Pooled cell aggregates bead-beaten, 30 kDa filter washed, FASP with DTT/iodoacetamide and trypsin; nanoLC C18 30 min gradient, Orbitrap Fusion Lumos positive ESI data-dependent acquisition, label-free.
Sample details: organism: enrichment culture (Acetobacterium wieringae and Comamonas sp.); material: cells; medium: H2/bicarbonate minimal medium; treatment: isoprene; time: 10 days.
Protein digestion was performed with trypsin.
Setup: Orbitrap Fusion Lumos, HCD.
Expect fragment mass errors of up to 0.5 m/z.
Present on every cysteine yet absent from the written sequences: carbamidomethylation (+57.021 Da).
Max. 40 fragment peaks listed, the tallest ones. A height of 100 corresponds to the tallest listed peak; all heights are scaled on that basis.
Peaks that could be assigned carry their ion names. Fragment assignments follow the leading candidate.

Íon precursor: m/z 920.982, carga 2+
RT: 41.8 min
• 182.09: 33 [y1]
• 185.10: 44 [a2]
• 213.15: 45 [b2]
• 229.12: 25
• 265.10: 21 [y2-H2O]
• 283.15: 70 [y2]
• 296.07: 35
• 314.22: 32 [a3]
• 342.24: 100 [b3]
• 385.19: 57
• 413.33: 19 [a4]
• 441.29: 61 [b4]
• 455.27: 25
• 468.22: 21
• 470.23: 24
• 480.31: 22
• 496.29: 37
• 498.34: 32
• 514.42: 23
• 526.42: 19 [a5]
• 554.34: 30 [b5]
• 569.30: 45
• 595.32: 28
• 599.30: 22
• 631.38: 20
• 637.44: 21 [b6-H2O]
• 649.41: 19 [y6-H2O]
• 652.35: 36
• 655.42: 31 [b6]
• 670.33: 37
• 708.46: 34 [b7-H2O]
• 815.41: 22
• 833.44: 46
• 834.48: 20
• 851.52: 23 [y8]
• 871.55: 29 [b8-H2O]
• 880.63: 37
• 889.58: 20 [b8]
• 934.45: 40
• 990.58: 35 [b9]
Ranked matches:
* LVEVLTAYTPSEALATY: 0.99
PTMs: none; Monoisotopic mass: 1839.9506 Da; Intensity explained: 51%; Order not fixed by the main ion series: L1-V2, A7-Y8, P10-A15